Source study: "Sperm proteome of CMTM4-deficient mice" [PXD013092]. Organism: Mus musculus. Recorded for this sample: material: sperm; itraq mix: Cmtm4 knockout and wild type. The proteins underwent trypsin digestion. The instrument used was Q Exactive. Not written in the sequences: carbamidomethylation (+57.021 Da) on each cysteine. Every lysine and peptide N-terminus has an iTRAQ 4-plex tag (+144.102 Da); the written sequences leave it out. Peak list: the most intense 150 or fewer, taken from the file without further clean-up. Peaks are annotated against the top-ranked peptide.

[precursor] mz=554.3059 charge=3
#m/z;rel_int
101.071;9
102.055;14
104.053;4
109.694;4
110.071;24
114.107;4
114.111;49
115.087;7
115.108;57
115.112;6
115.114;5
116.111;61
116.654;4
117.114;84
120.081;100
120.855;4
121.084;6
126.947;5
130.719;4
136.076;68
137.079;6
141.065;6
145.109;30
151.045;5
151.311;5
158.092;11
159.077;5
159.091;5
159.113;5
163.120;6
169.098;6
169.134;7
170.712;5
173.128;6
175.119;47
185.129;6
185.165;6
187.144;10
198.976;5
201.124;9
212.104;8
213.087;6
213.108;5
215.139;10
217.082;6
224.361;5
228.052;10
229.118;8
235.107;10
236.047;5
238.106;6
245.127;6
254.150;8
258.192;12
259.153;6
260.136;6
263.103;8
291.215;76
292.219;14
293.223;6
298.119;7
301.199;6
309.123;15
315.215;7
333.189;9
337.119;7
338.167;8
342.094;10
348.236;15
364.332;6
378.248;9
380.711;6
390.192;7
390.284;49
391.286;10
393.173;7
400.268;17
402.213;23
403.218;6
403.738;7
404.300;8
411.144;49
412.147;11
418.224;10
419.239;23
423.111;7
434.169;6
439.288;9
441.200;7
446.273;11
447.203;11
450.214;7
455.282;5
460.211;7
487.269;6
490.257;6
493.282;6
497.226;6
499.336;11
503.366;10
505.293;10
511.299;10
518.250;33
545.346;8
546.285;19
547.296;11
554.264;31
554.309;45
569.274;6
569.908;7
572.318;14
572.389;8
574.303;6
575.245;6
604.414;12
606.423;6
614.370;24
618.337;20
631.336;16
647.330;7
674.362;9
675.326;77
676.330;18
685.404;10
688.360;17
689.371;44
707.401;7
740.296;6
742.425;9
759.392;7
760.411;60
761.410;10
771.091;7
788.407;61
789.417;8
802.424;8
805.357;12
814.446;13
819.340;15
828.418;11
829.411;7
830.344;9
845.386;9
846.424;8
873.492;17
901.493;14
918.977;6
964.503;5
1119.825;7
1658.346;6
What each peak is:
- 120.081: imm. F
- 117.114: tag reporter
- 675.326: b4
- 116.111: tag reporter
- 788.407: b5
- 760.411: y7
- 115.108: tag reporter
- 114.111: tag reporter
- 175.119: y1
- 689.371: y6
- 145.109: cleaved tag
- 402.213: y3-NH3
- 419.239: y3
- 618.337: y5
- 546.285: b3
- 676.330: b4 isotope
- 873.492: y8
- 102.055: imm. E
- 901.493: b6
- 258.192: b1
- 547.296: y4
- 158.092: y1-NH3
- 418.224: b2
- 761.410: y7 isotope
- 101.071: imm. Q
- 789.417: b5 isotope
- 647.330: a4
- 380.711: y7++
- 403.218: y3-NH3 isotope
- 115.112: tag reporter
- 121.084: imm. F isotope
- 115.114: tag reporter
- 114.107: tag reporter
Candidate: ICQELIAAAQPFR - 99%
Modified residues: only the fixed ones; Elemental formula: C71[13C]3H121N20[15N]O20S; Calculated monoisotopic mass: 1659.8888 Da; Bond coverage: 11 of 12; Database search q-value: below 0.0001; Protein: Threonine--tRNA ligase, mitochondrial (Tars2, Q3UQ84); Species: Mus musculus; Precursor neutral mass: 1659.896 Da